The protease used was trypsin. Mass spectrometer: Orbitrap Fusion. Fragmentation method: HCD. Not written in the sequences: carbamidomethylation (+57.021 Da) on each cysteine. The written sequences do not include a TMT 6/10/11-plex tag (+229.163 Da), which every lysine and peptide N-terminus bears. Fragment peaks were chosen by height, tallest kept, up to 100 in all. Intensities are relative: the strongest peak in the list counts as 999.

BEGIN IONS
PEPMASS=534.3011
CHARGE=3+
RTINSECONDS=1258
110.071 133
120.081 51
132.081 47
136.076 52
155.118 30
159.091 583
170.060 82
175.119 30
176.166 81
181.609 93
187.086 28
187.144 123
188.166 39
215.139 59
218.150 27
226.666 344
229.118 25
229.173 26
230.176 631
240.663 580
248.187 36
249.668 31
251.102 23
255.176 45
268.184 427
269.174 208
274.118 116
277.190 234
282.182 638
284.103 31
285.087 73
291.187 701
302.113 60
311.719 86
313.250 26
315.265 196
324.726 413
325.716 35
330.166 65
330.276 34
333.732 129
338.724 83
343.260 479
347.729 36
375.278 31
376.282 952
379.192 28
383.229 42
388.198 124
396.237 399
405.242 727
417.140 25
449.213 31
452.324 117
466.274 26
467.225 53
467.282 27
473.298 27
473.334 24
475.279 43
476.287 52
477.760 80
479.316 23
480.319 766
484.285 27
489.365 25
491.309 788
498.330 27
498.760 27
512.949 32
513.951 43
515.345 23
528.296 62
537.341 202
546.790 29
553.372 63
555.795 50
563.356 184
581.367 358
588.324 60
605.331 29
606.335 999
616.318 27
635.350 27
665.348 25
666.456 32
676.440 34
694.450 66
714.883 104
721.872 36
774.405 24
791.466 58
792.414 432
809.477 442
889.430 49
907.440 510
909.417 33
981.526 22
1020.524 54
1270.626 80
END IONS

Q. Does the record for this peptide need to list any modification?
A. No modifications to list.

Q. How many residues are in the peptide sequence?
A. Number of residues: 9.

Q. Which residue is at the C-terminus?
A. K (lysine).

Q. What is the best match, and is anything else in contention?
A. IHTLDWDDK
Match probability: 0.99

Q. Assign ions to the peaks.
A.
H immonium 110.07
W immonium 159.09
internal-TL-CO 187.14
internal-TL 215.14
internal-LD 229.12
b2++ 240.66
b3-H2O++ 282.18
b3++ 291.19
a1 315.27
b4-H2O++ 338.72
b1 343.26
b4++ 347.73
y1 376.28
y4-NH3++ 388.20
b5-H2O++ 396.24
b5++ 405.24
a2 452.32
y2-H2O 473.30
b2 480.32
y2 491.31
p-H2O+++ 528.30
b7-H2O++ 546.79
a3 553.37
b7++ 555.80
b3-H2O 563.36
b3 581.37
y3-H2O 588.32
y3 606.34
a4 666.46
b4-H2O 676.44
b4 694.45
y4-H2O 774.41
b5-H2O 791.47
y4 792.41
b5 809.48
y5-H2O 889.43
y5 907.44
y6 1020.52